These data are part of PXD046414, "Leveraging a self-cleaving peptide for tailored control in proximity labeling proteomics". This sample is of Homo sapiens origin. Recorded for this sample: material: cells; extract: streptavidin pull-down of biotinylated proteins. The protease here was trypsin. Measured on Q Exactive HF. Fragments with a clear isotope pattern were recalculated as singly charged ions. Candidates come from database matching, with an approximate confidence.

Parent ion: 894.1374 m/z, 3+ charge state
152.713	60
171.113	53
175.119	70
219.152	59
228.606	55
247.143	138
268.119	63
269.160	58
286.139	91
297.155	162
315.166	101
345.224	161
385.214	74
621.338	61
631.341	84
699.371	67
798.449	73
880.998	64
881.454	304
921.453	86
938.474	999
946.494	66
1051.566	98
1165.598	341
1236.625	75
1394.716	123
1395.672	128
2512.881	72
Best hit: AGSVVADVVFVIEGTANLGPYFEGLR
Assignment confidence: 90%
Not ruled out: none in contention
Modifications: none
Chemical formula: C123H190N30O37
Theoretical neutral mass: 2679.3908 Da
Mass error: -0.2 ppm
Bonds covered: 12 of 25
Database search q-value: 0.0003
Organism: Homo sapiens
Stretches of unproven order: A1-V4, V5-V8, F10-E13, G14-T15, P20-Y21, F22-E23, G24-L25
Interpreted peaks: 938.474 (y8) | 1165.598 (y10) | 881.454 (y7) | 297.155 (b4-H2O) | 345.224 (y3) | 247.143 (int VF) | 1394.716 (y13) | 315.166 (b4) | 1051.566 (y9) | 286.139 (int VAD) | 921.453 (y8-NH3) | 1236.625 (y11) | 798.449 (b9) | 175.119 (y1) | 699.371 (b8) | 621.338 (y5) | 171.113 (int VA)